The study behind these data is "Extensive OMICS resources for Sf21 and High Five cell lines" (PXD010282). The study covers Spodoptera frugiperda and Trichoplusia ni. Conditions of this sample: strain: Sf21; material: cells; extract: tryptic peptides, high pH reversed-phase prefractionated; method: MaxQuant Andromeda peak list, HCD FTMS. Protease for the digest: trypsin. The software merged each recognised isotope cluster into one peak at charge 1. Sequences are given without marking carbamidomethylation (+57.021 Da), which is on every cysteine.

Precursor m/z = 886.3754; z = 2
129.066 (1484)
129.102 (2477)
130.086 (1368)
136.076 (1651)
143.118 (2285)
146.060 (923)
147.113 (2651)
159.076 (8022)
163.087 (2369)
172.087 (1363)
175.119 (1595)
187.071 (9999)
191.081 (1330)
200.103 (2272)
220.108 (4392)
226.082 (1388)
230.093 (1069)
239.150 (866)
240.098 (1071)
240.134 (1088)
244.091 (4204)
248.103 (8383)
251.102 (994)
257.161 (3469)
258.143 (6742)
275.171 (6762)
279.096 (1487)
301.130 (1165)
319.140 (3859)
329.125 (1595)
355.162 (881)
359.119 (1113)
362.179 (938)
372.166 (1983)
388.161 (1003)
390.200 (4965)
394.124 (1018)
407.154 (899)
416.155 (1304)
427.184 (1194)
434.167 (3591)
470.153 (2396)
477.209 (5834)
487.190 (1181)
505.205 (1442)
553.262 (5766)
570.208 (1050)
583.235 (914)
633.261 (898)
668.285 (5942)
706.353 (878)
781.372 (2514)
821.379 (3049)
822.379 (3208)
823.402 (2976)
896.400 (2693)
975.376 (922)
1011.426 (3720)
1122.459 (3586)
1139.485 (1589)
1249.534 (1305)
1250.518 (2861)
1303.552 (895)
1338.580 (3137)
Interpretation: DAGW(kyn)AQQDDIDYDQK
How sure: fairly confident, 90%
Modifications: oxidation to kynurenine on W4
Formula: C74H106N20O31
Theoretical neutral mass: 1770.7333 Da
Mass error: +1.7 ppm
Matched intensity: 76%
Cleavages seen: 13 of 14
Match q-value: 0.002
Residues the ladder does not order: D1-A2
Annotated peaks:
| m/z | ion |
|---|---|
| 187.071 | b2+ |
| 248.103 | int GW(kyn) |
| 159.076 | a2+ |
| 275.171 | y2+ |
| 258.143 | y2-NH3+ |
| 668.285 | y5+ |
| 477.209 | a5+ |
| 553.262 | y4+ |
| 390.200 | y3+ |
| 220.108 | int GW(kyn)-CO |
| 244.091 | b3+ |
| 319.140 | int AGW(kyn) |
| 1011.426 | y8+ |
| 434.167 | b4+ |
| 1122.459 | y9-NH3+ |
| 257.161 | y2-H2O+ |
| 1338.580 | y11+ |
| 1250.518 | y10-NH3+ |
| 896.400 | y7+ |
| 147.113 | y1+ |
| 781.372 | y6+ |
| 129.102 | y1-H2O+ |
| 200.103 | int AQ |
| 136.076 | immonium Y |
| 1139.485 | y9+ |
| 279.096 | int DY |
| 129.066 | int AG |
| 505.205 | b5+ |
| 226.082 | b3-H2O+ |
| 130.086 | y1-NH3+ |
| 1249.534 | y10-H2O+ |
| 416.155 | b4-H2O+ |
| 487.190 | b5-H2O+ |
| 359.119 | int QDD |
| 394.124 | int DYD |
| 251.102 | int DY-CO |
| 407.154 | int YDQ |
| 633.261 | b6+ |